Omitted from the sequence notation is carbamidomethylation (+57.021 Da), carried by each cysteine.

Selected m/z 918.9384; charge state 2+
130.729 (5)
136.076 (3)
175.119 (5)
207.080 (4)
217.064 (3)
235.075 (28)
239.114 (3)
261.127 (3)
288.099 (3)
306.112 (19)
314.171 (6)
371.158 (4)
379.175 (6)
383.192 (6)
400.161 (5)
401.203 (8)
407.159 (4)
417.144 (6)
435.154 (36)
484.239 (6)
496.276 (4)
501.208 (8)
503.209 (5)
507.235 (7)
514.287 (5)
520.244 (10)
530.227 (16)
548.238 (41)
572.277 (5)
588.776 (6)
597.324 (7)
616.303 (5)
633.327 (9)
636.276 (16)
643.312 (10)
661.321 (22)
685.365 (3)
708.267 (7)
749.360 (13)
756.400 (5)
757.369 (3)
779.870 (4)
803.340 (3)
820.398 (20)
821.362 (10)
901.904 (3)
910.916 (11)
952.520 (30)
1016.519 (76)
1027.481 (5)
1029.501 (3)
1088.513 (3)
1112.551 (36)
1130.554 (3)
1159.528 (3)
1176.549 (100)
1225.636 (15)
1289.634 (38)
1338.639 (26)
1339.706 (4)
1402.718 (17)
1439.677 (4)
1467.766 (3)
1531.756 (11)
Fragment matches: y1 = 175.119; a2 = 207.080; b2-H2O = 217.064; b2 = 235.075; b3-H2O = 288.099; b3 = 306.112; AEL internal = 314.171; b4-CH4SO = 371.158; y3 = 379.175; SAEL internal = 401.203; a4 = 407.159; b4-H2O = 417.144; b4 = 435.154; b5-CH4SO = 484.239; y4 = 507.235; a5 = 520.244; b5-H2O = 530.227; b5 = 548.238; y5-CH4SO = 572.277; y10²⁺ = 588.776; b6-CH4SO = 597.324; a6 = 633.327; y5 = 636.276; b6-H2O = 643.312; b6 = 661.321; y6-CH4SO = 685.365; y6 = 749.360; y7-CH4SO = 756.400; b7-H2O = 803.340; y7 = 820.398; y9-CH4SO = 952.520; y9 = 1016.519; b10 = 1088.513; y10-CH4SO = 1112.551; y10-NH3 = 1159.528; y10 = 1176.549; y11-CH4SO = 1225.636; y11 = 1289.634; y12 = 1402.718; y13-CH4SO = 1467.766; y13 = 1531.756
Candidate peptides: {"M(ox)SAELICPVAIEQGM(ox)R": "99%"}
Modified residues: oxidation on M1 and oxidation on M15 | Explained intensity: 83% | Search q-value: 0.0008 | Neutral mass: 1835.862 Da

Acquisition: The proteins underwent trypsin digestion. Spectra were recorded on Q Exactive using HCD fragmentation.